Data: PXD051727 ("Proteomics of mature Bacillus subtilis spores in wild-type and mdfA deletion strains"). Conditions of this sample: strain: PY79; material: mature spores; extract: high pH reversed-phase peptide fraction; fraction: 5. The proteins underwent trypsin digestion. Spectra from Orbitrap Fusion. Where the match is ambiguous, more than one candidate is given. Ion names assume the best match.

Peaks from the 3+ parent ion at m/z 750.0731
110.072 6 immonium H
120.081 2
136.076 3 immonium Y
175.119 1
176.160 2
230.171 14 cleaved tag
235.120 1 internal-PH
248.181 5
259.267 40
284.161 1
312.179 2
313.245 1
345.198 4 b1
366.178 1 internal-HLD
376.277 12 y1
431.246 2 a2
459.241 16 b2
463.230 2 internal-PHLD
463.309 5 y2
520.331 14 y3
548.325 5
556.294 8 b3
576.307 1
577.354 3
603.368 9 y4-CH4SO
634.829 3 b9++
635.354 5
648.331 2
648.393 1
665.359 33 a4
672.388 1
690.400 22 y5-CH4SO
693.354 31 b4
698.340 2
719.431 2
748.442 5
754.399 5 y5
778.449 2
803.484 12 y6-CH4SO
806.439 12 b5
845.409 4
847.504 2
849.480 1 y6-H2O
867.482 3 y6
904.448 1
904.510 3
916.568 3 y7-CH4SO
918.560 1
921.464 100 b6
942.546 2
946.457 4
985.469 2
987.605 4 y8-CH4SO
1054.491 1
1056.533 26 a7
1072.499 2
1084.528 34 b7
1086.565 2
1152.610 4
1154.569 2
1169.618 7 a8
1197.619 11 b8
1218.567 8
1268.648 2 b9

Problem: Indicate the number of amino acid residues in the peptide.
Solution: Its length is 16 residues.

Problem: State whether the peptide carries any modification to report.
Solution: Yes. Reportable: a TMT 6/10/11-plex tag on the N-terminus, oxidation on M13 and a TMT 6/10/11-plex tag on K16.

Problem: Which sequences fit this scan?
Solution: [+229.1629]-DNPHLDYIAILSM[+15.9949]GSK[+229.1629] - 0.99
Another precursor seems to contribute: [+229.1629]-YM[+15.9949]TGFTGSAGLAVISGDK[+229.1629]/3 at m/z 750.40, with 548.325 (y3); 635.354 (y4); 698.340 (b4); 748.442 (y5); 845.409 (b5); 946.457 (b6); 1218.567 (b10)